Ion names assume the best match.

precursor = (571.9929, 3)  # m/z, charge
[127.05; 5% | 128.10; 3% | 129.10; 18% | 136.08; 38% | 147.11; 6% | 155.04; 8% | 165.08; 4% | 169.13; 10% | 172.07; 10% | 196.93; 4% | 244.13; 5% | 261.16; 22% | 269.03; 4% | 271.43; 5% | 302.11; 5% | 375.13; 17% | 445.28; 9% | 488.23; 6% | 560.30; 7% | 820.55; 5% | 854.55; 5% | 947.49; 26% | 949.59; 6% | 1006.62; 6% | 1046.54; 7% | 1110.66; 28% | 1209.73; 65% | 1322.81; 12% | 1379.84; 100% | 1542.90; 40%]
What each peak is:
147.11  y1
261.16  y2
445.28  y4
560.30  y5
1110.66  y10
1209.73  y11
1322.81  y12
1379.84  y13
1542.90  y14
172.07  b2
129.10  y1-H2O
244.13  y2-NH3
155.04  b2-NH3
375.13  b4-NH3
136.08  imm Y
Possible peptides:
- GNYGLVARPLIN(deam)ALNK | 98%
Modified residues: deamidation on N12; Molecular formula: C77H128N22O22; Precursor mass error: -0.3 ppm; Intensity explained: 79%; Bond coverage: 9 of 15; Protein: Leucine-rich PPR motif-containing protein, mitochondrial (LOC113497831, A0A7E5VYJ3); Protein positions: 513-528; Residues the ladder does not order: G1-N2, A7-I11, A13-L14

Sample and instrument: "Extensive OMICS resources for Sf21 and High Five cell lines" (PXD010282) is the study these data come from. The study covers Spodoptera frugiperda and Trichoplusia ni. The sample: strain: High Five; material: cells; extract: tryptic peptides, high pH reversed-phase prefractionated; method: MaxQuant Andromeda peak list, HCD FTMS. Proteins were cut into peptides with trypsin. Fragments with a clear isotope pattern were recalculated as singly charged ions.